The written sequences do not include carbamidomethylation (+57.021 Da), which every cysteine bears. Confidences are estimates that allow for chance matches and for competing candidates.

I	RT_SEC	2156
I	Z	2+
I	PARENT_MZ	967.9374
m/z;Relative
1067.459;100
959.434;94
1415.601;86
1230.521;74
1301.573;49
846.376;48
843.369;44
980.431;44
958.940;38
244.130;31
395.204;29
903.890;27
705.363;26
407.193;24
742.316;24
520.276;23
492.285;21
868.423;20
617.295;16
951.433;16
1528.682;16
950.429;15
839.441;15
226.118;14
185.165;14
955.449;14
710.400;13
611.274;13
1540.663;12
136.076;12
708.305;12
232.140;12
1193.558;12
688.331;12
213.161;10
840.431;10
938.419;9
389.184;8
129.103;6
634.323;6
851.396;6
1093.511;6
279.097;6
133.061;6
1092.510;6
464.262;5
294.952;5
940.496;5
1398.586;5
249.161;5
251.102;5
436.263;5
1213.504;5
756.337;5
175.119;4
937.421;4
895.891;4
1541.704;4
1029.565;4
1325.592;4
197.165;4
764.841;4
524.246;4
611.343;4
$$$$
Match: KDYINAYSHTMSEYGR
Match probability: 0.99
Mods: none | Calculated monoisotopic mass: 1933.8629 Da | Precursor error: -1.4 ppm | Protein: Syntaxin-18 (STX18, Q9P2W9) | Taxon: Homo sapiens | Observed mass: 1933.860 Da | Order taken from the database: none
Peak labels: 175.119 y1, 232.140 y2, 395.204 y3, 524.246 y4, 611.274 y5, 742.316 y6, 843.369 y7, 980.431 y8, 1067.459 y9, 1230.521 y10, 1301.573 y11, 1415.601 y12, 708.305 y12^2, 1528.682 y13, 764.841 y13^2, 846.376 y14^2, 903.890 y15^2, 244.130 b2, 407.193 b3, 520.276 b4, 634.323 b5, 705.363 b6, 868.423 b7, 955.449 b8, 1092.510 b9, 1193.558 b10, 1540.663 b13, 1213.504 y10-NH3, 1398.586 y12-NH3, 756.337 y13-NH3^2, 226.118 b2-H2O, 389.184 b3-H2O, 617.295 b5-NH3, 688.331 b6-NH3, 851.396 b7-NH3, 938.419 b8-NH3, 492.285 a4, 958.940 precursor-H2O^2, 959.434 precursor-NH3^2, 251.102 YS internal, 279.097 DY internal, 136.076 Imm-Y, 1093.511 b9+i

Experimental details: Organism of origin: Homo sapiens. Enzymatic digestion was performed using trypsin. The data were collected using HCD fragmentation.